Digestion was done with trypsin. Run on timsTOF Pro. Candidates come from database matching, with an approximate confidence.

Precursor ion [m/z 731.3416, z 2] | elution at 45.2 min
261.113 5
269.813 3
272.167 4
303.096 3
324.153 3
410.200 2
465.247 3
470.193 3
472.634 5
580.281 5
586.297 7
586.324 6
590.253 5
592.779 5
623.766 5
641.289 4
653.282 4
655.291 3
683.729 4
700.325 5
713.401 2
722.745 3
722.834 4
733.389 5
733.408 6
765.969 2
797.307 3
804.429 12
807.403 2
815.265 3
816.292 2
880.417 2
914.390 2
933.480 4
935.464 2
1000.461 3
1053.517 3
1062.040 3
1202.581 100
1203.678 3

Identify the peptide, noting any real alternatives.
  MQPGDEAFTNVPR (prob. 99%)

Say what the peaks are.
y(11) = 1202.581 | y(7) = 804.429 | y(6) = 733.408 | y(5) = 586.324 | y(11)-H2O^2 = 592.779 | y(2) = 272.167 | y(8) = 933.480 | precursor-NH3^2 = 722.834